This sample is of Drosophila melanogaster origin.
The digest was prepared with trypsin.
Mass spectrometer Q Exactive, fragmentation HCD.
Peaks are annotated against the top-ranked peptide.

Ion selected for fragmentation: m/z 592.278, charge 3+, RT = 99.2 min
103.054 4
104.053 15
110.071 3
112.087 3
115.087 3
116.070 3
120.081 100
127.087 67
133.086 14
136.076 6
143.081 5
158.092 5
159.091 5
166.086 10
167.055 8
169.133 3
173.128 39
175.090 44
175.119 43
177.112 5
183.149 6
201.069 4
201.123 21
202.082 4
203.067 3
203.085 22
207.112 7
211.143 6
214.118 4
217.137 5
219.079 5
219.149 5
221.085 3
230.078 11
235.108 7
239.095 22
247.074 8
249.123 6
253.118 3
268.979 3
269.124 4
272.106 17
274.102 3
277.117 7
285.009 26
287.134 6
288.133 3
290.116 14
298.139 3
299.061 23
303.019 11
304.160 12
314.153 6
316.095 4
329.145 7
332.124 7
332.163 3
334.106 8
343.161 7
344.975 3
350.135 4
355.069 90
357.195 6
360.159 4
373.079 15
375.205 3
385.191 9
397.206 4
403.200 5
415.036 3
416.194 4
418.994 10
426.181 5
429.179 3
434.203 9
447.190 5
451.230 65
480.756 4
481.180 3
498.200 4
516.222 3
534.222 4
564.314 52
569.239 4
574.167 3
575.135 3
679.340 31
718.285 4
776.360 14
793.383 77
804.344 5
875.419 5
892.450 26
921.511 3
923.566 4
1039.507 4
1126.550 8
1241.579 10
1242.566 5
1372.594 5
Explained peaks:
- 175.119: y1
- 304.160: y2
- 451.230: y3
- 564.314: y4
- 679.340: y5
- 793.383: y6
- 892.450: y7
- 1126.550: y9
- 1241.579: y10
- 203.085: b2
- 290.116: b3
- 403.200: b4
- 158.092: y1-NH3
- 287.134: y2-NH3
- 434.203: y3-NH3
- 776.360: y6-NH3
- 875.419: y7-NH3
- 272.106: b3-H2O
- 385.191: b4-H2O
- 718.285: b7-H2O
- 175.090: a2
- 375.205: a4
- 173.128: int. SI-CO
- 201.069: int. MS-H2O
- 201.123: int. SI
- 202.082: int. ND-CO
- 203.067: int. N[+0.9840]S
- 207.112: int. SF-CO
- 214.118: int. VN
- 219.079: int. MS
- 230.078: int. ND
- 235.108: int. SF
- 247.074: int. MN[+0.9840]
- 249.123: int. FE-CO
- 277.117: int. FE
- 314.153: int. MSI-H2O
- 316.095: int. MN[+0.9840]S-H2O
- 329.145: int. VND
- 332.124: int. N[+0.9840]SF-H2O
- 332.163: int. MSI
- 334.106: int. MN[+0.9840]S
- 343.161: int. NDI
- 350.135: int. N[+0.9840]SF
- 360.159: int. IMN[+0.9840]
- 447.190: int. SIMN[+0.9840]
- 104.053: immonium M
- 112.087: immonium R-NH3
- 120.081: immonium F
Possible identities:
1. AMSIMN[+0.9840]SFVNDIFER (0.98)
Mods: deamidation on N6
Formula: C77H119N19O25S2
Bond coverage: 12 of 14
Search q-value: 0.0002
Protein match: Histone H2B (His2B, P02283)
Location: 56-70
Species: Drosophila melanogaster
Order taken from the database: A1-M2, S7-F8